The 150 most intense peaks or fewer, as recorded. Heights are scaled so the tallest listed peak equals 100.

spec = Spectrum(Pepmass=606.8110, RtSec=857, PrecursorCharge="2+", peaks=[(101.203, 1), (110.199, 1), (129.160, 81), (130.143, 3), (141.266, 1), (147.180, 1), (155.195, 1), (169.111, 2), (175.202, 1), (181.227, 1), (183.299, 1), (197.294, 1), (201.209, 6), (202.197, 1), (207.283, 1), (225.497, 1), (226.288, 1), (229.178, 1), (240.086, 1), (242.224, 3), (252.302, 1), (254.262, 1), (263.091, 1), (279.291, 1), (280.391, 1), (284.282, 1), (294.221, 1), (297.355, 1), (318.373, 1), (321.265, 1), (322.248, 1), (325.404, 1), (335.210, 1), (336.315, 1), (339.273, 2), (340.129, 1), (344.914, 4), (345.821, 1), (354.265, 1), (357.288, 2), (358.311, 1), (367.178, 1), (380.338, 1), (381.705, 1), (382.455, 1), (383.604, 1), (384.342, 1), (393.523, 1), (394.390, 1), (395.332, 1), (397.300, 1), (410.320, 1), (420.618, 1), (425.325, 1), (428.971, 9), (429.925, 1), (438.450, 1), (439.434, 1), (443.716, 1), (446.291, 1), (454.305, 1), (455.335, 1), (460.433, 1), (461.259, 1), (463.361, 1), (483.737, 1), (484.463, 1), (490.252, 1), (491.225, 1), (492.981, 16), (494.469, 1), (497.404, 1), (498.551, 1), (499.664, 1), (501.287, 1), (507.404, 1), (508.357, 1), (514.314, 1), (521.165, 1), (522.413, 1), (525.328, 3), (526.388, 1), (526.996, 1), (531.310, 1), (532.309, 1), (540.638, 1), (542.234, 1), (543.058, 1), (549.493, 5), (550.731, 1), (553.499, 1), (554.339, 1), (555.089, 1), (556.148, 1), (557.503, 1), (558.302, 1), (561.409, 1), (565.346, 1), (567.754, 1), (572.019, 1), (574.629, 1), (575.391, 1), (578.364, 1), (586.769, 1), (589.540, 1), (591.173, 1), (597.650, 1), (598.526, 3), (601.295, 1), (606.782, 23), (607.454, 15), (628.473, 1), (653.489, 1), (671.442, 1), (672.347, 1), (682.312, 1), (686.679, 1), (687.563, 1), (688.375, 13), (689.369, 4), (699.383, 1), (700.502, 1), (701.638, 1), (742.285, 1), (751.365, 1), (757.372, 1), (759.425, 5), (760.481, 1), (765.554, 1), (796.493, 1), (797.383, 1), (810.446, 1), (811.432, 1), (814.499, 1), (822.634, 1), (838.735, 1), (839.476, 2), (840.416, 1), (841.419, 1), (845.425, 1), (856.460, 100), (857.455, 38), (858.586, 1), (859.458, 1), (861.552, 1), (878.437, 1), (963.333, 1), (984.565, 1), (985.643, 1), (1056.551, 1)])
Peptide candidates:
  DLKPAPQQC(cam)R	60%
Neutral mass: 1211.607 Da
Peak assignments: no assignments

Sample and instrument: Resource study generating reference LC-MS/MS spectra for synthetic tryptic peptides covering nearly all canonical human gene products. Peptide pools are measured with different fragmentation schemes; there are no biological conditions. Conditions of this sample: run type: standard. Fragmentation used: HCD. Sample: chemically synthesised peptides.